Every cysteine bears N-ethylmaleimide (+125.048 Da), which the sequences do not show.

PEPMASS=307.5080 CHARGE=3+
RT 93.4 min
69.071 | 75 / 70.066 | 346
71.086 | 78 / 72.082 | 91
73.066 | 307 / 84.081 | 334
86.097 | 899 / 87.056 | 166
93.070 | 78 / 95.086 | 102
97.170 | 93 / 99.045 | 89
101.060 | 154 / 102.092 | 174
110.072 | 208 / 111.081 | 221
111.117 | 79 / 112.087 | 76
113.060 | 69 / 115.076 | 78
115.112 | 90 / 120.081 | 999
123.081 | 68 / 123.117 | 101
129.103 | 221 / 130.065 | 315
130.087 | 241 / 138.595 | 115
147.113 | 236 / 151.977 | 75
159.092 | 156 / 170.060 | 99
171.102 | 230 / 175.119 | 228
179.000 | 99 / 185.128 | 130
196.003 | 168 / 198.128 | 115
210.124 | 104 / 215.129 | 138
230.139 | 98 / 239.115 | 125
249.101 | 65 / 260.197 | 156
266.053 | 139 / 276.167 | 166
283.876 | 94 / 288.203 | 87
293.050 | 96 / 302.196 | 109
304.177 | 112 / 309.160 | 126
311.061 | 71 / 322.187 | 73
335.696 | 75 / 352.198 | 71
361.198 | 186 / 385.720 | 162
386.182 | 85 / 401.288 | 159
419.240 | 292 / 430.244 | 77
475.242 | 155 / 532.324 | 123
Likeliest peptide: RFGNWLK
P(correct): 0.95
Next best: n/a
Calculated monoisotopic mass: 919.5028 Da
Error: -0.7 ppm
Intensity explained: 39%
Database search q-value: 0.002
Source protein: Isoleucine--tRNA ligase, cytoplasmic (IleRS, Q8MSW0)
Taxon: Drosophila melanogaster
Observed mass: 919.502 Da
Labelled peaks:
69.071 | 75 "unknown" / 70.066 | 346 "unknown"
71.086 | 78 "unknown" / 72.082 | 91 "unknown"
73.066 | 307 "unknown" / 84.081 | 334 "imm(K-NH3)"
86.097 | 899 "imm(L/I)" / 87.056 | 166 "imm(N)"
93.070 | 78 "unknown" / 95.086 | 102 "unknown"
97.170 | 93 "unknown" / 99.045 | 89 "unknown"
101.060 | 154 "unknown" / 102.092 | 174 "unknown"
110.072 | 208 "unknown" / 111.081 | 221 "unknown"
111.117 | 79 "unknown" / 112.087 | 76 "imm(R-NH3)"
113.060 | 69 "unknown" / 115.076 | 78 "unknown"
115.112 | 90 "unknown" / 120.081 | 999 "imm(F)"
123.081 | 68 "unknown" / 123.117 | 101 "unknown"
129.103 | 221 "y1-H2O" / 130.065 | 315 "unknown"
130.087 | 241 "y1-NH3" / 138.595 | 115 "unknown"
147.113 | 236 "y1" / 151.977 | 75 "unknown"
159.092 | 156 "imm(W)" / 170.060 | 99 "unknown"
171.102 | 230 "unknown" / 175.119 | 228 "unknown"
179.000 | 99 "unknown" / 185.128 | 130 "unknown"
196.003 | 168 "unknown" / 198.128 | 115 "unknown"
210.124 | 104 "unknown" / 215.129 | 138 "y3-NH3^2+"
230.139 | 98 "unknown" / 239.115 | 125 "unknown"
249.101 | 65 "unknown" / 260.197 | 156 "y2"
266.053 | 139 "unknown" / 276.167 | 166 "unknown"
283.876 | 94 "unknown" / 288.203 | 87 "unknown"
293.050 | 96 "unknown" / 302.196 | 109 "unknown"
304.177 | 112 "b2" / 309.160 | 126 "unknown"
311.061 | 71 "unknown" / 322.187 | 73 "unknown"
335.696 | 75 "unknown" / 352.198 | 71 "unknown"
361.198 | 186 "b3" / 385.720 | 162 "unknown"
386.182 | 85 "unknown" / 401.288 | 159 "unknown"
419.240 | 292 "unknown" / 430.244 | 77 "unknown"
475.242 | 155 "b4" / 532.324 | 123 "unknown"

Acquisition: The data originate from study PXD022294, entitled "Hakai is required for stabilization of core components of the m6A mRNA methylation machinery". The sample was taken from Drosophila melanogaster. Proteins were cut into peptides with trypsin. Fragment spectra were generated by HCD and measured on Q Exactive Plus.